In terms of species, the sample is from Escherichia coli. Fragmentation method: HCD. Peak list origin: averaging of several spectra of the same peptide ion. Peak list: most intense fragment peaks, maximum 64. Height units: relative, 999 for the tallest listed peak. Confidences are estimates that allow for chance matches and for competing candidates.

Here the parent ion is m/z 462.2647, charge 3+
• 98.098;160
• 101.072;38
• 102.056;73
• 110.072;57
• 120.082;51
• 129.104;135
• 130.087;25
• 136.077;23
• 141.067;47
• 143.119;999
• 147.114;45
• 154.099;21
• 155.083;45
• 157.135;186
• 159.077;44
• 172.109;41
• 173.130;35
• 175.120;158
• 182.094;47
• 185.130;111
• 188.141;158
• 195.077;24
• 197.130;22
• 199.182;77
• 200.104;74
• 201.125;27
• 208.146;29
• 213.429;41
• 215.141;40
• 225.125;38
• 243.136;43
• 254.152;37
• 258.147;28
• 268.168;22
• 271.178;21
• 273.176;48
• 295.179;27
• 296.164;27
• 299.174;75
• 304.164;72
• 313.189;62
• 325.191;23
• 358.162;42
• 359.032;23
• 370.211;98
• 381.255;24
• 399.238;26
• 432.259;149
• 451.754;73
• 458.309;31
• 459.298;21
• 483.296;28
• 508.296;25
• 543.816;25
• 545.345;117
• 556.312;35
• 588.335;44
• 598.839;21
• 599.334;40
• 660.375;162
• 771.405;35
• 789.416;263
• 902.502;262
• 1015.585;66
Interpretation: [Carbamidomethyl]-IQAIIEDIKER, confident
Elemental formula: C60H105N17O20
Calculated monoisotopic mass: 1383.7722 Da
Matched intensity: 71%
Backbone bonds with an ion: 9 of 10
Protein: Protein translocase subunit SecA (secA, P10408)
Residues whose order the peaks leave open: I1-Q2
Annotation: 101.072 (imm. Q), 102.056 (imm. E), 143.119 (a1), 157.135 (int AI-CO), 172.109 (int QA-CO), 175.120 (y1), 185.130 (int AI), 200.104 (int QA), 215.141 (int IE-CO), 225.125 (int IE-H2O), 243.136 (int IE), 258.147 (int KE), 271.178 (a2), 273.176 (y4(2+)), 299.174 (b2), 304.164 (y2), 313.189 (int QAI), 358.162 (int IED), 370.211 (b3), 432.259 (y3), 451.754 (y7(2+)), 483.296 (b4), 508.296 (y8(2+)), 543.816 (y9(2+)), 545.345 (y4), 598.839 (y10-H2O(2+)), 599.334 (y10-NH3(2+)), 660.375 (y5), 771.405 (y6-H2O), 789.416 (y6), 902.502 (y7), 1015.585 (y8)